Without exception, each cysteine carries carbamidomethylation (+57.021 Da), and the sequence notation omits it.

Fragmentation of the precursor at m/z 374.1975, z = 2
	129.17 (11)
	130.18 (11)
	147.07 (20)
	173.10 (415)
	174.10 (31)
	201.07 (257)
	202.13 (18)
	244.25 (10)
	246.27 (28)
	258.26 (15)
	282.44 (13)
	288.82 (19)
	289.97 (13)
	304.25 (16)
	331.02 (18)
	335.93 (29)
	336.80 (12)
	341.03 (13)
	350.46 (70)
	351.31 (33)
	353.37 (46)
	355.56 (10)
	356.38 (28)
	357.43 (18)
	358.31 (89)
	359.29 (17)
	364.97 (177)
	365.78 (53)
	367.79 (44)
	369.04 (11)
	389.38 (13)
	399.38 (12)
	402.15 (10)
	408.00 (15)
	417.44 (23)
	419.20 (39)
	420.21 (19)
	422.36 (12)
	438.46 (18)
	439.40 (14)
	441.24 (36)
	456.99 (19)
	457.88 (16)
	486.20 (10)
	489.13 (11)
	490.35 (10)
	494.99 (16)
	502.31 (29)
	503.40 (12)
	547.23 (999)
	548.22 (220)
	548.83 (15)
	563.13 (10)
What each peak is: 147.07 (y1); 246.27 (y2); 547.23 (y5); 201.07 (b2); 502.31 (b5); 358.31 (y3-NH3); 173.10 (a2); 364.97 (p-H2O++); 359.29 (y3-NH3 13C); 503.40 (b5 13C); 548.22 (y5 13C)
Matches:
* SLGDEVK, 0.90
Formula: C31H54N8O13 | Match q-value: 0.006 | Measured neutral mass: 746.380 Da

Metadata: Organism: Magallana gigas. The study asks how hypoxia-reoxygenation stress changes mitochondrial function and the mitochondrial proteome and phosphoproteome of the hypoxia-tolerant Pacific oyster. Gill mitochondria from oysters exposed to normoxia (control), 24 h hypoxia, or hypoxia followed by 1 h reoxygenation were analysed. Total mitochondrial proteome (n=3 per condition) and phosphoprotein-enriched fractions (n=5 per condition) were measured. Sample conditions: material: gill mitochondria; extract: phosphoprotein-enriched mitochondrial proteins. Proteolytic enzyme: trypsin. Fragments were measured at unit resolution, so match them within 0.5 m/z.